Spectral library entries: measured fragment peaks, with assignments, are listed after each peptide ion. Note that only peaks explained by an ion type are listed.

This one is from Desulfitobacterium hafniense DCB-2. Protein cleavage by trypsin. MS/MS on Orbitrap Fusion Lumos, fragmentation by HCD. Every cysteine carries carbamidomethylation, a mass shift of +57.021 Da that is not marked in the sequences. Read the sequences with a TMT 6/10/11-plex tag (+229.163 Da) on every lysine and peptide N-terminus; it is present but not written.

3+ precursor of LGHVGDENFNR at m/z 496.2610
102.0554 2 imm E
110.0717 56 imm H
112.0874 3 imm R-NH3
120.0813 8 imm F
158.0930 5 y(1)-NH3
167.0934 4 GH-CO internal
173.0565 3 GD internal
175.1197 18 y(1)
195.0884 3 GH internal
230.1712 21 whole tag
234.1247 3 NF-CO internal
244.0939 4 EN internal
245.0780 2 DE internal
262.1198 3 NF internal
269.1722 27 b(3)++
272.1252 3 VGD internal
272.1366 10 y(2)-NH3
289.1632 6 y(2)
302.0996 3 GDE internal
315.2609 9 a(1)
343.2560 19 b(1)
347.2177 3 b(5)++
372.2827 7 a(2)
400.2779 100 b(2)
404.7315 11 b(6)++
419.2057 4 y(3)-NH3
436.2325 8 y(3)
469.2534 3 b(7)++
509.3425 39 a(3)
526.2751 2 b(8)++
533.2490 5 y(4)-NH3
537.3375 66 b(3)
550.2759 15 y(4)
661.3080 7 y(5)-H2O
662.2933 3 y(5)-NH3
679.3188 32 y(5)
794.3460 12 y(6)
833.3571 3 y(7)-H2O
834.3455 6 y(7)-NH3
851.3678 63 y(7)
950.4365 13 y(8)
Estimated confidence: near certain